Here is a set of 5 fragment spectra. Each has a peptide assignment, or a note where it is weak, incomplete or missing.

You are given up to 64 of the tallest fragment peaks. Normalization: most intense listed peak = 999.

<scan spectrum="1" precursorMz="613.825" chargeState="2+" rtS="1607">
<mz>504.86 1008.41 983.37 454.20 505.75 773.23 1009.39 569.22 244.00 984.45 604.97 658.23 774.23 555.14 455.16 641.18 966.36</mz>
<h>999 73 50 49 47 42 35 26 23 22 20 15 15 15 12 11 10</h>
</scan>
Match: M[Oxidation]APHLRRDSK
Probability: 90%
Next best: none
Chemical formula: C50H87N19O15S; Order not fixed by the main ion series: M1-A2, P3-K10
Marked peaks: 504.86 is y8 2+ or y4 | 1008.41 is y8 | 1009.39 is y8 13C

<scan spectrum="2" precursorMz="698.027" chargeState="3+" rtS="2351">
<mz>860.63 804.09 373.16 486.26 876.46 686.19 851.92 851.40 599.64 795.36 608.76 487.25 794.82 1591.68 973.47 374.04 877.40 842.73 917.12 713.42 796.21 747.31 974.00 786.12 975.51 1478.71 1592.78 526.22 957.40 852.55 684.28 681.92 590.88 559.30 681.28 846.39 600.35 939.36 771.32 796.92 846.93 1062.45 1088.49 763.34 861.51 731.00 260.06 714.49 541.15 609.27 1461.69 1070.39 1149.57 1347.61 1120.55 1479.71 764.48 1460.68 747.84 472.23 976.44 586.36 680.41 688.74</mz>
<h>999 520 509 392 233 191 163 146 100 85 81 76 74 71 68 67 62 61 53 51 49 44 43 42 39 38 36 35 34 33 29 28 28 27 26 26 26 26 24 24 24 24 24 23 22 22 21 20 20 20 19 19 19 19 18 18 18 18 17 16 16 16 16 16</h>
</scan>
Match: VHGGHQMTIRVMNNSAALR
Probability: 90%
Next best: none
Chemical formula: C86H146N32O25S2; Order not fixed by the main ion series: V1-M7, T8-R10, N14-R19
Marked peaks: 373.16 is y7 2+ or b10 3+ | 559.30 is b10 2+ | 608.76 is b11 2+ | 747.31 is b7 | 876.46 is y8 | 877.40 is y8 13C | 975.51 is y9 | 976.44 is y9 13C | 1347.61 is b12 | 1461.69 is b13

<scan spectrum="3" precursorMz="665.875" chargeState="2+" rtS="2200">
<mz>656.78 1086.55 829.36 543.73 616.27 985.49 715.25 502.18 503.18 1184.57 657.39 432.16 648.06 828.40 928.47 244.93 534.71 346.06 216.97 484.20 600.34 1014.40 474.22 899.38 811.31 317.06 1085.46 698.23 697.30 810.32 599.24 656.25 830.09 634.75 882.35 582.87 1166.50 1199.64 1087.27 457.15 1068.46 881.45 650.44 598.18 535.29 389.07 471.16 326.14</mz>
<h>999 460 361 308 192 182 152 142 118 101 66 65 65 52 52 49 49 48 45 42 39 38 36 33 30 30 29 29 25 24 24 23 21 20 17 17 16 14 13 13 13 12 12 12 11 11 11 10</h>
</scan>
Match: M[Oxidation]PQEITNKILK
Probability: 45%
Next best: MP[Oxidation]QEITNKILK (15%)
These differ only in where the modification sits.
Marked peaks, assuming the first: 216.97 is a2 | 244.93 is b2 | 474.22 is a4 | 502.18 is b4 | 543.73 is y9 2+ | 656.78 is precursor-H2O 2+ | 811.31 is y7-H2O | 829.36 is y7 | 830.09 is b7 | 1086.55 is y9 | 1184.57 is b10

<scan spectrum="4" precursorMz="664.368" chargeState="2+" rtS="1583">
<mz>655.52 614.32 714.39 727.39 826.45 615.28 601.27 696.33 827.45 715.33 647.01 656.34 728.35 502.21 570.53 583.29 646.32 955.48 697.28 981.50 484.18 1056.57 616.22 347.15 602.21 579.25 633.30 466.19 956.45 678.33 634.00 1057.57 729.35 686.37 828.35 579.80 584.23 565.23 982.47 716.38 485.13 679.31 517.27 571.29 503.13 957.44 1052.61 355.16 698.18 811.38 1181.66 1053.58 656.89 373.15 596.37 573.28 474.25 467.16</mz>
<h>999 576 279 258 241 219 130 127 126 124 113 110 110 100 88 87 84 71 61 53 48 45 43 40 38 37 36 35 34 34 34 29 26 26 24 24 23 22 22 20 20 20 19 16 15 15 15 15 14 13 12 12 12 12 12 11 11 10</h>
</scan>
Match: GARCNVIITQPR
Probability: 85%
Next best: GARCNVIIQTPR (5%)
The peaks leave doubt about the order of one residue pair.
Chemical formula: C55H98N20O16S; Order not fixed by the main ion series: G1-N5, T9-Q10, P11-R12
Marked peaks, assuming the first: 484.18 is b5-H2O | 502.21 is b5 | 503.13 is b5 13C | 583.29 is b6-H2O | 601.27 is b6 | 602.21 is b6 13C | 614.32 is y5 | 615.28 is y5 13C | 655.52 is precursor-H2O 2+ | 686.37 is a7 | 696.33 is b7-H2O | 714.39 is b7 | 715.33 is b7 13C | 727.39 is y6 | 728.35 is y6 13C | 826.45 is y7 | 827.45 is b8 | 828.35 is b8 13C | 1056.57 is b10 | 1057.57 is b10 13C | 1181.66 is y10-H2O

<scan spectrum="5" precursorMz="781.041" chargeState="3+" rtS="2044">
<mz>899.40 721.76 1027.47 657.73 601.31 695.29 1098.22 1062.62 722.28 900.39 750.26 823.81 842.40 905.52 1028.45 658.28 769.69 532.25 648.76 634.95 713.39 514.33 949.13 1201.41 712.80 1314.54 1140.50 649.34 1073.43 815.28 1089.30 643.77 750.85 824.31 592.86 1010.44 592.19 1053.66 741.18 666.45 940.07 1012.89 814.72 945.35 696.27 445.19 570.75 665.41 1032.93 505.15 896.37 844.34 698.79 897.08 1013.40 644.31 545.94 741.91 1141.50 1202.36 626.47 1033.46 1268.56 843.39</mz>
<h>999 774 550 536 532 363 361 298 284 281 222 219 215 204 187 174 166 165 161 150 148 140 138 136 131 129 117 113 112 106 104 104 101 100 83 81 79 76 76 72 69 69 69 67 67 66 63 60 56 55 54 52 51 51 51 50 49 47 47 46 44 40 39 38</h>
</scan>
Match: unknown

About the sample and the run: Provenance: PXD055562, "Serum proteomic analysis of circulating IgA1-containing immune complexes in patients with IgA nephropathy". The biological source of the sample is Homo sapiens. The proteins underwent trypsin digestion. The instrument used was LTQ Orbitrap Velos. The fragment scans are low resolution (about ±0.5 m/z).